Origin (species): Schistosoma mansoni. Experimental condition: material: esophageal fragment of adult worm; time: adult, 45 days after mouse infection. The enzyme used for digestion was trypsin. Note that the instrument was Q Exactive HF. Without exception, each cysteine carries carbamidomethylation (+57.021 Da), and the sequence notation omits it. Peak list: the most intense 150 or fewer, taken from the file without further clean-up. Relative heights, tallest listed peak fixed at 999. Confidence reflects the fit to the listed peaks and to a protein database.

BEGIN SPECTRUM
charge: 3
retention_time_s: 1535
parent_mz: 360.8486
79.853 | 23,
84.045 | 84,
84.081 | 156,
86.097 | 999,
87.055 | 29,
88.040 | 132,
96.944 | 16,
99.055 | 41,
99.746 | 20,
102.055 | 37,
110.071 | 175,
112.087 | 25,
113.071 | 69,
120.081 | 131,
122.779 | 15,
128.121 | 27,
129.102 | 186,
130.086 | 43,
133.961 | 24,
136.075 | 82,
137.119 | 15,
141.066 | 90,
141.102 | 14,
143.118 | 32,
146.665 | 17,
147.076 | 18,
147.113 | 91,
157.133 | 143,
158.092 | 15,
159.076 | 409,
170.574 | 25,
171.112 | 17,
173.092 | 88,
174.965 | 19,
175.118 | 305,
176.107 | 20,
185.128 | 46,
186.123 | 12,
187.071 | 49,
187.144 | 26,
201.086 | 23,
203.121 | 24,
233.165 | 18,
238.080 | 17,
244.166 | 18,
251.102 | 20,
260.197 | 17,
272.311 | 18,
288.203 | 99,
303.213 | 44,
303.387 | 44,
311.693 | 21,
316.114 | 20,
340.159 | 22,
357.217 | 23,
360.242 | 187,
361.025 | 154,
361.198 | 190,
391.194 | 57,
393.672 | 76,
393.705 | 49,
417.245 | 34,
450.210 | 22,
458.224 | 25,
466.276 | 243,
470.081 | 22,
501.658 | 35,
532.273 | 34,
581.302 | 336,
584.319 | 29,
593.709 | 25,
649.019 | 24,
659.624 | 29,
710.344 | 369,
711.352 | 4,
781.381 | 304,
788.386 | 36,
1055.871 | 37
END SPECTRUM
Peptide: DALAEDYKR (99%)
Calculated mass: 1079.5247 Da; Backbone bonds with an ion: 7 of 8; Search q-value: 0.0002; Neutral mass: 1079.524 Da; Order not fixed by the main ion series: D1-A2
Peak labels:
ion	m/z
imm(E-H2O)	84.045
imm(K-NH3)	84.081
imm(L/I)	86.097
a1	88.040
imm(E)	102.055
imm(R-NH3)	112.087
imm(Y)	136.075
internal AL-CO	157.133
y1-NH3	158.092
a2	159.076
internal AE-CO	173.092
y1	175.118
internal AL	185.128
b2	187.071
internal AE	201.086
y2	303.213
internal AED	316.114
y6 2+	391.194
y3	466.276
y4	581.302
y5	710.344
y5 isotope	711.352
y6	781.381